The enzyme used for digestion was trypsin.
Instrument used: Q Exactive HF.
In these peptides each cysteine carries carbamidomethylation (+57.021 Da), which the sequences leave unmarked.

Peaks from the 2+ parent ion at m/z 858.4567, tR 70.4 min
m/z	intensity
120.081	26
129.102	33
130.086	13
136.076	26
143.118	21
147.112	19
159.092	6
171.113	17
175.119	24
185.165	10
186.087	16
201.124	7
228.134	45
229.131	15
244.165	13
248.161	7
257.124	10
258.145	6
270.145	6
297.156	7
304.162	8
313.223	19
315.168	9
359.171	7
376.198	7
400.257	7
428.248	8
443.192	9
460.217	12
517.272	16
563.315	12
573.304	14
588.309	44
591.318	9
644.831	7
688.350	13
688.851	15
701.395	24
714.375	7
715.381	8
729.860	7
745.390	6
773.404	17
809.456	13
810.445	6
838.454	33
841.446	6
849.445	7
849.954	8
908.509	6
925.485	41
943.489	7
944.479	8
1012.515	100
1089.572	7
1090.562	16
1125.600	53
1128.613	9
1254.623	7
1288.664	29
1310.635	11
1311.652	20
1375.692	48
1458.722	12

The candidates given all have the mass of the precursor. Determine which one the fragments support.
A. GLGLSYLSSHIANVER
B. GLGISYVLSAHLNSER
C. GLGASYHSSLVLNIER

Choose A, GLGLSYLSSHIANVER. Matched b and y ions stand at 19 for A, 13 for B and 5 for C.

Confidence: confident
Peak assignments: y1 (175.119) | y2 (304.162) | y4 (517.272) | y5 (588.309) | y6 (701.395) | y7 (838.454) | y8 (925.485) | y9 (1012.515) | y10 (1125.600) | y11 (1288.664) | y11++ (644.831) | y12 (1375.692) | y12++ (688.350) | y14++ (773.404) | b2 (171.113) | b3 (228.134) | b5 (428.248) | b6 (591.318) | b11 (1128.613) | b6-H2O (573.304) | a2 (143.118) | a5 (400.257) | a6 (563.315) | p-H2O++ (849.445) | int. AN (186.087) | int. LS (201.124) | int. GLS (258.145) | immonium Y (136.076) | y12++ isotope (688.851) | p-H2O++ isotope (849.954)